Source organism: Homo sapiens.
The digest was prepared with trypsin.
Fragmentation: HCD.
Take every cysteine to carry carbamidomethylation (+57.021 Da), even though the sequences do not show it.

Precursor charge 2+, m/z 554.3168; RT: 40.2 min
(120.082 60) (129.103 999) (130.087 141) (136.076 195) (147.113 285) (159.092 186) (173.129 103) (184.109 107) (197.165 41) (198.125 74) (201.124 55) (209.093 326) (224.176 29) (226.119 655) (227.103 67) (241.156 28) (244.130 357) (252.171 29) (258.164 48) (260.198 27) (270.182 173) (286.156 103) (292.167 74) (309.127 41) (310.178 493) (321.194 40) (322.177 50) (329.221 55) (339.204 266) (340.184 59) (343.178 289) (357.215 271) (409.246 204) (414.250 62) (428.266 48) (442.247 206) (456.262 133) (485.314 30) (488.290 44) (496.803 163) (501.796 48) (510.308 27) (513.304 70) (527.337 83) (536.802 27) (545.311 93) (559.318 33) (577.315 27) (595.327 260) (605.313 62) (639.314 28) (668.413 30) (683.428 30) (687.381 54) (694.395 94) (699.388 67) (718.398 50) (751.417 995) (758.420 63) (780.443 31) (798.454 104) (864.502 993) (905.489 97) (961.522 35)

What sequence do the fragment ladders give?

The precursor, m/z 554.3168 with charge state 2+, has neutral mass 1106.619 Da.

y ladder (C-terminus first), start = water + proton (19.018):
y1 147.113: +128.095 = K
y2 310.178: +163.065 = Y
y3 409.246: +99.068 = V
y4 595.327: +186.081 = W
y5 694.395: +99.068 = V
y6 751.417: +57.022 = G
y7 864.502: +113.085 = L/I
Remainder from the last y ion to MH+: 243.12 = a gap (could be D + K, or R + S, in either order)

b series (read from the N-terminus; start 1.007, a proton):
b2 244.130: +243.123 = a gap (could be D + K, or R + S, in either order)
b3 357.215: +113.085 = L/I
b? 513.304: +156.089 = a gap (could be R, or G + V, in either order)
b? 699.388: +186.084 = W
b? 798.454: +99.066 = V
b? 961.522: +163.068 = Y
Remaining mass between the last b ion and MH+ - H2O: 128.09 = K

Reading, N- to C-terminus: [243.123 Da]LGVWVYK (unresolved stretches are given as masses). Mass does not tell L from I, so L stands for either.

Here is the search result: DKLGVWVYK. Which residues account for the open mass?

- DK: calculated 243.122, observed 243.123
Peptide mass: 1106.612 Da (calculated).

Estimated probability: 99%
Peaks accounted for:
mz,ion
129.10,y1-H2O
130.09,y1-NH3
136.08,immonium Y
147.11,y1
159.09,immonium W
226.12,b2-H2O
227.10,b2-NH3
244.13,b2
270.18,LGV internal
286.16,VW internal
292.17,y2-H2O
310.18,y2
329.22,a3
339.20,b3-H2O
340.18,b3-NH3
343.18,GVW internal
357.22,b3
409.25,y3
442.25,GVWV internal
456.26,LGVW internal
485.31,a5
488.29,y8-NH3(2+)
496.80,y8(2+)
513.30,b5
545.31,precursor-H2O(2+)
577.32,y4-H2O
595.33,y4
694.40,y5
699.39,b6
751.42,y6
780.44,b7-H2O
798.45,b7
864.50,y7
961.52,b8